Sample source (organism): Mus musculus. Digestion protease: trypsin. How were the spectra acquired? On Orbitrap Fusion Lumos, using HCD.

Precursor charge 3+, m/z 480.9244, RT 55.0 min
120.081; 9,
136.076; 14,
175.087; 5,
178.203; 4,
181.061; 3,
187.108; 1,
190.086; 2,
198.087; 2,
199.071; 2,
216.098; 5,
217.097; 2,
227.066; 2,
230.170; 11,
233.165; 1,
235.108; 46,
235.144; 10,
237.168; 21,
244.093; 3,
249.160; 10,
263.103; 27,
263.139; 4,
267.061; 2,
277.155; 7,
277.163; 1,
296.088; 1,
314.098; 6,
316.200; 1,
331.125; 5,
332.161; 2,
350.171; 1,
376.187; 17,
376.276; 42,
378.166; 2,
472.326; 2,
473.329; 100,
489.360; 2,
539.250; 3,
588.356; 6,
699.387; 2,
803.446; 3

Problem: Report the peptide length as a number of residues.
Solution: A total of 10 residues.

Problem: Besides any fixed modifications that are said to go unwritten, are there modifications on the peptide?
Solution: Yes, modified as follows: a TMT 6/10/11-plex tag on K10.

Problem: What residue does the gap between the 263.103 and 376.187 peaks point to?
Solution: Peak-to-peak difference 113.084; matches leucine or isoleucine (L/I), residue mass 113.084.

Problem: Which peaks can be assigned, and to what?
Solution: [(376.28, "y(1) +K(tmt)"), (473.33, "y(2) +P"), (237.17, "y(2)^2"), (588.36, "y(3) +D"), (803.45, "y(5) +SQ"), (263.10, "b(2) +DF"), (376.19, "b(3) +I"), (539.25, "b(4) +Y"), (699.39, "y(4)-17"), (235.11, "a(2)"), (187.11, "int(VS)"), (198.09, "int(SQ-18)"), (216.10, "int(SQ)"), (235.14, "int(YV-28)"), (244.09, "int(QD)"), (249.16, "int(IY-28)"), (263.14, "int(YV)"), (277.16, "int(IY)"), (331.13, "int(SQD)"), (332.16, "int(YVS-18)"), (350.17, "int(YVS)"), (120.08, "imm F"), (136.08, "imm Y"), (230.17, "cleaved tag")]

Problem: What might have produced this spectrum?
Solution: DFIYVSQDPK(tmt)
P(correct): 0.99

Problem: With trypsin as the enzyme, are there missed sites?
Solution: Zero missed sites.

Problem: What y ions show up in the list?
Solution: y1, y2, y3 and y5.